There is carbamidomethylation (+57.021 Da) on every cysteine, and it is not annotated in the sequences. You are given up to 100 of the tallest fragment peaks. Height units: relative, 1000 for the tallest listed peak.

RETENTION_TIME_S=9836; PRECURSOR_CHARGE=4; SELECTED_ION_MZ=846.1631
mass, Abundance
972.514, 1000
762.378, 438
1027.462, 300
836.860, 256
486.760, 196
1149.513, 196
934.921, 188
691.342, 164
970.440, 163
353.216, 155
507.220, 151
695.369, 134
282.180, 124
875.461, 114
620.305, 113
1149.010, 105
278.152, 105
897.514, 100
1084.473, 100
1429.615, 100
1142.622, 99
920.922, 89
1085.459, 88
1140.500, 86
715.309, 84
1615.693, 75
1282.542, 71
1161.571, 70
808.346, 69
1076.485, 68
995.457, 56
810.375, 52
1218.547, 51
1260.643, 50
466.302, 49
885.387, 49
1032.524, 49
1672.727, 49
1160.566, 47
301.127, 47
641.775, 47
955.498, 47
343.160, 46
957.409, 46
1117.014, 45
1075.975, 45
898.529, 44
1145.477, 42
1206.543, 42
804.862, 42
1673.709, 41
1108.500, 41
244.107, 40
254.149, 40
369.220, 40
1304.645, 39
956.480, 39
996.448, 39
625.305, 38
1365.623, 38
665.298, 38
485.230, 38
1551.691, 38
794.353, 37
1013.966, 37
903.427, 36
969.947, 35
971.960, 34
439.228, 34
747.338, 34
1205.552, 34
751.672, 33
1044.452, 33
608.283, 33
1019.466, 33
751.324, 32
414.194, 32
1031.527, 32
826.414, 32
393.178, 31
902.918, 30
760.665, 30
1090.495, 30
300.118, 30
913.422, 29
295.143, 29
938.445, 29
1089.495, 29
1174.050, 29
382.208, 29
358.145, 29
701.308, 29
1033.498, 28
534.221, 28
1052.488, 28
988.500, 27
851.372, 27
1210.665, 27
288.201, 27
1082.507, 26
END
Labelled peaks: 278.15 (y2), 393.18 (y3), 507.22 (y4), 620.31 (y5), 691.34 (y6), 762.38 (y7), 875.46 (y8), 972.51 (y9), 486.76 (y9 2+), 1142.62 (y11), 810.38 (b6), 957.41 (b7), 1282.54 (b10), 641.78 (b10 2+), 1429.62 (b11), 715.31 (b11 2+), 1615.69 (b12), 808.35 (b12 2+), 1672.73 (b13), 836.86 (b13 2+), 885.39 (b14 2+), 934.92 (b15 2+), 970.44 (b16 2+), 1027.46 (b17 2+), 747.34 (b18 3+), 1149.01 (b19 2+), 1205.55 (b20 2+), 1218.55 (b10-CH4SO), 1365.62 (b11-CH4SO), 1551.69 (b12-CH4SO), 1140.50 (b19-NH3 2+), 244.11 (WG internal), 254.15 (GPV internal), 282.18 (PIA internal), 301.13 (NW internal), 343.16 (IND internal), 353.22 (PIAA internal), 382.21 (PVAN internal), 414.19 (AIND internal), 466.30 (PIAAI internal), 625.31 (PVANWG internal), 1149.51 (b19 2+ 13C)
Sequence: DFRDYLM(ox)STHFWGPVANWGLPIAAINDMK
Est. probability: 0.99
Runners-up: -
Chemical formula: C156H225N39O42S2; Error: +3.6 ppm; Explained intensity: 68%; Bond coverage: 20 of 28; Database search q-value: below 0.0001; From protein: Mitochondrial pyruvate carrier 1 (Mpc1, P63030); Order not fixed by the main ion series: D1-L6, S8-H10, M28-K29

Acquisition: The sample is from Mus musculus. Sample details: genotype: wild type. The proteins had been digested by trypsin. Note that the data were acquired on Q Exactive Plus with HCD fragmentation.